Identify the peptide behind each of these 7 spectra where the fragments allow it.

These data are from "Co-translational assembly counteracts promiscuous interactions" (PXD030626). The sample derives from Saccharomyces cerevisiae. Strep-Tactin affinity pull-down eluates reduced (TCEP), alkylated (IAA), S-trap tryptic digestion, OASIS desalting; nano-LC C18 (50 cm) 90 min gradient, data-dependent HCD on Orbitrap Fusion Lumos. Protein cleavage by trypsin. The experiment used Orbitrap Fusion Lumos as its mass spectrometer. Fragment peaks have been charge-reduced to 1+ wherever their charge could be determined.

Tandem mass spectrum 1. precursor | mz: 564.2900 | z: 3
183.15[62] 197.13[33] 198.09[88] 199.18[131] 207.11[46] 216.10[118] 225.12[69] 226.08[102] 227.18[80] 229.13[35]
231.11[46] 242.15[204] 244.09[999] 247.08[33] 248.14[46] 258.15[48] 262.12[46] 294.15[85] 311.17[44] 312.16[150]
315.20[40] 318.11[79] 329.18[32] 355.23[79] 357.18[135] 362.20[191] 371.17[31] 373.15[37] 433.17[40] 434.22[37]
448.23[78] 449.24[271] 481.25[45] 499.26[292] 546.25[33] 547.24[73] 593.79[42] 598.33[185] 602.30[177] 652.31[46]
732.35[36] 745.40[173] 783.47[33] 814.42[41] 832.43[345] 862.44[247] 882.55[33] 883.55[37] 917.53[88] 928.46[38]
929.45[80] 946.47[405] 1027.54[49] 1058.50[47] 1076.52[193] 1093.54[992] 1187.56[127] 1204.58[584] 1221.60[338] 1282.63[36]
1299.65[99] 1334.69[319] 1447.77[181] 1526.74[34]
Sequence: N[Deamidated]QILQFNSFVHSQK 90% or NQ[Deamidated]ILQFNSFVHSQK 10%
Same sequence; the site is what is uncertain.
Theoretical neutral mass: 1689.8475 Da
Cleavages seen: 7 of 13
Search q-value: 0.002
Measured neutral mass: 1689.848 Da
Peaks accounted for (best match): b_2 = 244.09 | b_9 = 1093.54 | y_10-NH3 = 1204.58 | y_7 = 832.43 | y_10 = 1221.60 | y_11 = 1334.69 | y_4 = 499.26 | QI internal = 242.15 | y_3 = 362.20 | y_12 = 1447.77 | y_10-H2O(2+) = 602.30 | b_3 = 357.18 | IL-CO internal = 199.18 | a_2 = 216.10 | b_2-H2O = 226.08 | b_8-NH3 = 929.45 | IL internal = 227.18 | QIL internal = 355.23 | y_2-NH3 = 258.15 | FN internal = 262.12 | y_4-H2O = 481.25 | y_7-H2O = 814.42 | b_13-H2O = 1526.74 | a_3 = 329.18

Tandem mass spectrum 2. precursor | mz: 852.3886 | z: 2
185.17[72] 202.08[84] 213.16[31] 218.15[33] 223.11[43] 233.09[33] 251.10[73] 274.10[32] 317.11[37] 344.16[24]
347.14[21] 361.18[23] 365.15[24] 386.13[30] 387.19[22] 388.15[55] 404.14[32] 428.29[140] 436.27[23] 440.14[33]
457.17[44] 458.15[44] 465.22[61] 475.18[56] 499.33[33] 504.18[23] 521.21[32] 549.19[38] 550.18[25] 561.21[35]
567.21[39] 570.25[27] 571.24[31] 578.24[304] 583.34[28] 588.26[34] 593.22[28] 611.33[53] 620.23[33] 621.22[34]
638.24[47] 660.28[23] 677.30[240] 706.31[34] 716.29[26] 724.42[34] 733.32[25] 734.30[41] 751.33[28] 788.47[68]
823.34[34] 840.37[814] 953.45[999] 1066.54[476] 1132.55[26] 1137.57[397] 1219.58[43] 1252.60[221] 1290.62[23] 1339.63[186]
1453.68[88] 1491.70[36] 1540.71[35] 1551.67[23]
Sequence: unassigned
Measured neutral mass: 1702.763 Da

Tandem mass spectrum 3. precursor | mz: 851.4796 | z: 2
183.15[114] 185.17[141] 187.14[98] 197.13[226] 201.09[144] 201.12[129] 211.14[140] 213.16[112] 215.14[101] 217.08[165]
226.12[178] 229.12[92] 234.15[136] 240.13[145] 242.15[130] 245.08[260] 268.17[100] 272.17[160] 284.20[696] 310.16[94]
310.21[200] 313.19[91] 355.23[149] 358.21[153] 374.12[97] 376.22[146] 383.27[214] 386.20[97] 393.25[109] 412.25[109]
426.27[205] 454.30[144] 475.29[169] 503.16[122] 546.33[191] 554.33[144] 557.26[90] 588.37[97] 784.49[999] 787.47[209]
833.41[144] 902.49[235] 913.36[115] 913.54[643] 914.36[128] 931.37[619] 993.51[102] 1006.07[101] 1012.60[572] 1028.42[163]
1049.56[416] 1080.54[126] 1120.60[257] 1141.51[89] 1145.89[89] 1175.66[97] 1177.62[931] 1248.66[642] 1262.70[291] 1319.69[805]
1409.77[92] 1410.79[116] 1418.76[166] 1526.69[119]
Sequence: AVLVAAGAFDAAVQALSK 98%
Theoretical neutral mass: 1700.9461 Da
Cleavages seen: 10 of 17
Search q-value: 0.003
Measured neutral mass: 1700.945 Da
Peaks accounted for: y_12 = 1177.62 | y_14 = 1319.69 | b_3 = 284.20 | y_13 = 1248.66 | y_10 = 1049.56 | y_11 = 1120.60 | y_9 = 902.49 | b_4 = 383.27 | y_8 = 787.47 | y_5 = 546.33 | y_15 = 1418.76 | LVAA internal = 355.23 | b_5 = 454.30 | y_2 = 234.15 | VAA internal = 242.15 | VQAL internal = 412.25 | QAL internal = 313.19

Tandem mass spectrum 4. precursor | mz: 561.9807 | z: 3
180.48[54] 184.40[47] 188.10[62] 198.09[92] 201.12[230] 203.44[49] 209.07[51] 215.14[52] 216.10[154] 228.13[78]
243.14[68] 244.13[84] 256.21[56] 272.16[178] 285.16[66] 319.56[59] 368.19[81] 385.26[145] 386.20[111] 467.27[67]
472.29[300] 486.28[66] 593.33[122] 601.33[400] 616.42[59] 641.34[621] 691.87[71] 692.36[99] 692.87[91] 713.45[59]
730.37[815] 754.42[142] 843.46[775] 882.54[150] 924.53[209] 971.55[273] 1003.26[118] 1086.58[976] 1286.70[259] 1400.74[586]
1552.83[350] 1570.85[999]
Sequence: IGLNTVDKLEESPLR 99%
Theoretical neutral mass: 1682.9203 Da
Cleavages seen: 11 of 14
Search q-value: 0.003
Measured neutral mass: 1682.920 Da
Peaks accounted for: y_14 = 1570.85 | y_9 = 1086.58 | y_6 = 730.37 | y_7 = 843.46 | b_12-H2O(2+) = 641.34 | y_12 = 1400.74 | y_5 = 601.33 | y_14-H2O = 1552.83 | y_4 = 472.29 | y_8 = 971.55 | y_11 = 1286.70 | TV internal = 201.12 | NT internal = 216.10 | y_3 = 385.26 | y_10(2+) = 593.33 | GLNT internal = 386.20 | y_12-NH3(2+) = 692.36 | NT-H2O internal = 198.09 | DK internal = 244.13 | y_4-NH3(2+) = 228.13 | y_12-H2O(2+) = 691.87 | LE internal = 243.14 | y_8(2+) = 486.28 | GLN internal = 285.16 | NT-CO internal = 188.10 | a_3 = 256.21 | LE-CO internal = 215.14

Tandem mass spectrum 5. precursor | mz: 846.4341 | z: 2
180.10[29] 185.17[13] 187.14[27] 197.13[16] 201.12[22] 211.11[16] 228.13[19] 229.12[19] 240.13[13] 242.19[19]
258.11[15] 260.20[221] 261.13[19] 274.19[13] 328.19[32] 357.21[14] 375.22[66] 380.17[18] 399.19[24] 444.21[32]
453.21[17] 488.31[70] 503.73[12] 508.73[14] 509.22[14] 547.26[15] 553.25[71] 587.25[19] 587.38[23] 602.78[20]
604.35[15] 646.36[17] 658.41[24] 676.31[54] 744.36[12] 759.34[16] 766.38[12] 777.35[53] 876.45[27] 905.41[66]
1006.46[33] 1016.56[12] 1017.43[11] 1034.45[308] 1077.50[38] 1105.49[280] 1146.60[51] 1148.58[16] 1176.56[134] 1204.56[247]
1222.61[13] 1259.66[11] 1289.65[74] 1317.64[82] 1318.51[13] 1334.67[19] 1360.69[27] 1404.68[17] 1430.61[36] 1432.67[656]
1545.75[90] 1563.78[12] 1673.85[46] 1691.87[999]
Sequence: [Formyl]-RFTNETQEAVLDLK 65% or RFT[Formyl]NETQEAVLDLK 5%
Same sequence; the site is what is uncertain.
Measured neutral mass: 1690.854 Da
Peaks accounted for (best match): prec = 1691.87 | b_12 = 1432.67 | b_8 = 1034.45 | b_9 = 1105.49 | b_10 = 1204.56 | y_2 = 260.20 | a_10 = 1176.56 | b_13 = 1545.75 | b_11 = 1317.64 | a_11 = 1289.65 | b_9(2+) = 553.25 | y_4 = 488.31 | y_3 = 375.22 | b_7 = 905.41 | b_5 = 676.31 | b_6 = 777.35 | a_9 = 1077.50 | a_8 = 1006.46 | VLD internal = 328.19 | b_7-H2O(2+) = 444.21 | y_12 = 1360.69 | y_6 = 658.41 | y_5 = 587.38 | LD-CO internal = 201.12 | b_10(2+) = 602.78 | y_2-H2O = 242.19 | LD internal = 229.12 | a_12 = 1404.68 | b_7(2+) = 453.21 | b_6-H2O = 759.34 | b_4 = 547.26 | QE internal = 258.11 | b_8-H2O(2+) = 508.73 | y_3-H2O = 357.21 | b_8-NH3(2+) = 509.22 | y_9 = 1016.56 | b_8-NH3 = 1017.43

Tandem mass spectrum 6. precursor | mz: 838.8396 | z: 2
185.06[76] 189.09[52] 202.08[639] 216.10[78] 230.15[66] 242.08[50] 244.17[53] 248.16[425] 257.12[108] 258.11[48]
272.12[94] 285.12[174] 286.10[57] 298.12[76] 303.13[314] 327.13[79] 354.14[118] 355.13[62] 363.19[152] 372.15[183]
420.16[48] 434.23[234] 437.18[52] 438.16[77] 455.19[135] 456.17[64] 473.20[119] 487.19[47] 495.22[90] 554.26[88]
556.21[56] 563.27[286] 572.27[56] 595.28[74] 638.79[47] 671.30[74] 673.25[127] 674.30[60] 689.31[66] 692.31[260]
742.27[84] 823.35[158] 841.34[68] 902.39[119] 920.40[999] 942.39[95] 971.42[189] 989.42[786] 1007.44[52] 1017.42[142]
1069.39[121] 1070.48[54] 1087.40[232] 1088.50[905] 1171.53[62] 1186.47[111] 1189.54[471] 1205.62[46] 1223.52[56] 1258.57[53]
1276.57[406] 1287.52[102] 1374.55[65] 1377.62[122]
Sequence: SNTSTVS[Phospho]PMEEADTK 99%
Theoretical neutral mass: 1675.6648 Da
Cleavages seen: 12 of 14
Measured neutral mass: 1675.665 Da
Peaks accounted for: y_8 = 920.40 | y_10-H3PO4 = 1088.50 | y_9-H3PO4 = 989.42 | b_2 = 202.08 | y_11-H3PO4 = 1189.54 | y_2 = 248.16 | y_12-H3PO4 = 1276.57 | b_3 = 303.13 | y_5 = 563.27 | y_6 = 692.31 | y_4 = 434.23 | y_9 = 1087.40 | b_4-H2O = 372.15 | b_3-H2O = 285.12 | y_7 = 823.35 | y_3 = 363.19 | PMEEAD internal = 673.25 | y_13-H3PO4 = 1377.62 | y_9-H2O = 1069.39 | b_5-H2O = 473.20 | y_8-H2O = 902.39 | y_10 = 1186.47 | y_11 = 1287.52 | y_9-H3PO4(2+) = 495.22 | NT internal = 216.10 | b_2-NH3 = 185.06 | y_11-H3PO4(2+) = 595.28 | y_2-H2O = 230.15 | y_13-H3PO4(2+) = 689.31 | y_12 = 1374.55 | y_6-H2O = 674.30 | b_3-NH3 = 286.10 | b_6-H2O = 572.27 | TS internal = 189.09 | y_12-H3PO4(2+) = 638.79 | PMEE internal = 487.19

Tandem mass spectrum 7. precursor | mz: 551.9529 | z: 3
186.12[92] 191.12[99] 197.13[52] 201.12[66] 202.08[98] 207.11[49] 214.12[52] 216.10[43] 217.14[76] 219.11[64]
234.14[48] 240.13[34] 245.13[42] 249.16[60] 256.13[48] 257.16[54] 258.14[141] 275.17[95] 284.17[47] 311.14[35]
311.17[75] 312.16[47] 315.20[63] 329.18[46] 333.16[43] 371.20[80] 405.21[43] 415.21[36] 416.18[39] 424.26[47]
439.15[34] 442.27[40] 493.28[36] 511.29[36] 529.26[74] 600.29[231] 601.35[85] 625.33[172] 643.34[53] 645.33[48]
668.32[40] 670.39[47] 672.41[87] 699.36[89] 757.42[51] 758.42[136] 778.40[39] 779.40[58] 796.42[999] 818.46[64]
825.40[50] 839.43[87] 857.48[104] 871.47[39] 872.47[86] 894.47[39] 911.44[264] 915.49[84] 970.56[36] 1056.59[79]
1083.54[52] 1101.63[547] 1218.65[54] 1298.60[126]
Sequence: QSILSNVDPVANMHK via the M+1 peak 99%
Theoretical neutral mass: 1651.8352 Da
Cleavages seen: 11 of 14
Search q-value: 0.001
Measured neutral mass: 1652.837 Da (M+1 peak)
Peaks accounted for: y_7 = 796.42 | y_8 = 911.44 | y_5 = 600.29 | b_6-H2O = 625.33 | SN internal = 202.08 | NV-CO internal = 186.12 | y_6 = 699.36 | b_8-H2O = 839.43 | b_3-H2O = 311.17 | y_4 = 529.26 | SI internal = 201.12 | b_6 = 643.34 | PV internal = 197.13 | NV internal = 214.12 | y_2 = 284.17 | b_3-NH3 = 312.16 | b_4-H2O = 424.26 | b_3 = 329.18 | b_2 = 216.10 | b_4 = 442.27 | SNVD internal = 416.18 | b_5-H2O = 511.29 | y_3 = 415.21